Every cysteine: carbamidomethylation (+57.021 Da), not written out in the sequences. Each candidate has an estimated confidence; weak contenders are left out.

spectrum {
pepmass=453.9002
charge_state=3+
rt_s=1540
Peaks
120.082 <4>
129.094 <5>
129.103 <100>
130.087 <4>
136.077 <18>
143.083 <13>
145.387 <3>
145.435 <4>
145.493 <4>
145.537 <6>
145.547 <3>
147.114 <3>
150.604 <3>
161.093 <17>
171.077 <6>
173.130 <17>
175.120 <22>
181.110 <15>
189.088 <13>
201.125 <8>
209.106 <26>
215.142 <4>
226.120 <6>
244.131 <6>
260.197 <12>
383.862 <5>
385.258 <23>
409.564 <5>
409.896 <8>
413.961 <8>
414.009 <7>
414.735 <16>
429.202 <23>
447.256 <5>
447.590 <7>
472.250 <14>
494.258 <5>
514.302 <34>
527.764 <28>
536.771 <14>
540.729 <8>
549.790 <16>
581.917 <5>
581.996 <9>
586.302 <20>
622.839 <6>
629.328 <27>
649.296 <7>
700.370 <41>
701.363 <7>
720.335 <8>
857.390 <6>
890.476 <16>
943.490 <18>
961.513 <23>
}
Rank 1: STVEDKADEPIR
Estimated probability: 99%
Alternatives: n/a
Modifications: none | Chemical formula: C56H94N16O23 | Calculated monoisotopic mass: 1358.6678 Da | Share of listed intensity explained: 40% | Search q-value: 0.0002 | Organism: Homo sapiens | Stretches of unproven order: S1-T2, P10-I11
Peak labels: 175.120 -> y1; 385.258 -> y3; 514.302 -> y4; 629.328 -> y5; 700.370 -> y6; 414.735 -> y7(2+); 943.490 -> y8; 472.250 -> y8(2+); 536.771 -> y9(2+); 586.302 -> y10(2+); 189.088 -> b2; 527.764 -> y9-H2O(2+); 171.077 -> b2-H2O; 161.093 -> a2

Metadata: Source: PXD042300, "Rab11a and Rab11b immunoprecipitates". The sample was prepared from Homo sapiens. Sample conditions: strain: HEK293T; material: cell lysate immunoprecipitate; genotype: transient overexpression of 3xFLAG-RAB11B; treatment: pull-down bait: FLAG-RAB11B; extract: anti-FLAG M2 immunoprecipitate, SDS-PAGE in-gel trypsin digest. The protein sample was treated with trypsin for digestion. Mass spectrometer: Q Exactive HF. Fragmentation method: HCD.